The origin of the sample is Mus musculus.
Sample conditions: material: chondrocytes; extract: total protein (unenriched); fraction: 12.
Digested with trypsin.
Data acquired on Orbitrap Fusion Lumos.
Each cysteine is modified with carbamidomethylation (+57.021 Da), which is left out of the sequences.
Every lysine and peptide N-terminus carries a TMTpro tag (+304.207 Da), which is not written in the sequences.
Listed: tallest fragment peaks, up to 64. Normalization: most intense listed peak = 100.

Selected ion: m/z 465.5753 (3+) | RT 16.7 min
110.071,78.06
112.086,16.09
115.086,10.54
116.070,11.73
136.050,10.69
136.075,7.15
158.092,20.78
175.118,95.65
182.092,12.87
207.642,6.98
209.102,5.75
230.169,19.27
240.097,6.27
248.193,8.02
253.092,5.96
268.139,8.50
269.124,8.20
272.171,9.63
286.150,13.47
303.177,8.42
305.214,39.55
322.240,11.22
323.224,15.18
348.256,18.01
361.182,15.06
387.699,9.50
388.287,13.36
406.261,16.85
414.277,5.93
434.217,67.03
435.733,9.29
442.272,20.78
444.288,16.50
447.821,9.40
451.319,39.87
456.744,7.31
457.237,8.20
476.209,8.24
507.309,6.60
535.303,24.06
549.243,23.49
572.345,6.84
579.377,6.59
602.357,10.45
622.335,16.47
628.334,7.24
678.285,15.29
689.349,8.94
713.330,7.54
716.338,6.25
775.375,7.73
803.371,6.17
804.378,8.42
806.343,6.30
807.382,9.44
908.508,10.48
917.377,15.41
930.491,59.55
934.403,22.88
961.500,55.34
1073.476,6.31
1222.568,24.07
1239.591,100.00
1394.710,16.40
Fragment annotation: 175.118 y1+, 303.177 y2+, 434.217 y3+, 549.243 y4+, 678.285 y5+, 806.343 y6+, 934.403 y7+, 961.500 b5+, 158.092 y1-NH3+, 286.150 y2-NH3+, 917.377 y7-NH3+, 572.345 b2-NH3+, 1394.710 precursor+, 112.086 immonium R-NH3, 305.214 tag ion
Call: RQQEN(+0.98)MQR, probability 0.99
Molecular formula: C49[13C]7H96N18[15N]2O19S
Monoisotopic mass: 1393.7057 Da
Intensity explained: 36%
Cleavages seen: 7 of 7
Protein: Eukaryotic translation initiation factor 3 subunit H (Eif3h, Q91WK2)
Protein's organism: Mus musculus
Order taken from the database: none